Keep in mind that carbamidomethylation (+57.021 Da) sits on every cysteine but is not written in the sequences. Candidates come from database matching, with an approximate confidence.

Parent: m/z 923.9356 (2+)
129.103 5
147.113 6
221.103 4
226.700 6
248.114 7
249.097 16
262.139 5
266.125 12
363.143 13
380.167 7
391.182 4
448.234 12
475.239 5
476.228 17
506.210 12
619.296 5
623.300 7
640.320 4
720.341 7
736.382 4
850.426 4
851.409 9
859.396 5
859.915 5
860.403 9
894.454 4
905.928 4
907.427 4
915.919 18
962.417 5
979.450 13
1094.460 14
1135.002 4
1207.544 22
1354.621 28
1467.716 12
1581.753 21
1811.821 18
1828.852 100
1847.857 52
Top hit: QHNIFLDQMTIDEDK
Probability correct: 0.99
Calculated mass: 1845.8567 Da
Share of listed intensity explained: 53%
Bonds covered: 13 of 14
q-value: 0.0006
From protein: Kinesin-like protein KIF11 (KIF11, P52732)
Position in protein: 876-890
Observed mass: 1845.857 Da
Peak assignments:
y1-H2O: 129.10
y1: 147.11
b2-H2O: 248.11
b2-NH3: 249.10
y2: 262.14
b2: 266.13
b3-NH3: 363.14
b3: 380.17
y3: 391.18
b4-H2O: 475.24
b4-NH3: 476.23
y4: 506.21
y5: 619.30
b5-NH3: 623.30
b5: 640.32
y6: 720.34
b6-NH3: 736.38
b7-H2O: 850.43
b7-NH3: 851.41
y14^2+: 859.92
y8-NH3: 962.42
y8: 979.45
y9: 1094.46
y10: 1207.54
y11: 1354.62
y12: 1467.72
y13: 1581.75

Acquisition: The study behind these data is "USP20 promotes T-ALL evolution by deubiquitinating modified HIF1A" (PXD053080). Source species: Homo sapiens. Conditions of this sample: material: cell lysate immunoprecipitate; genotype: USP20-Flag overexpression; treatment: control IgG pull-down. Proteolysis was carried out with trypsin. Data acquired on Orbitrap Exploris 480. Multiply charged fragments may be listed at their singly charged m/z, since the data were charge-deconvoluted.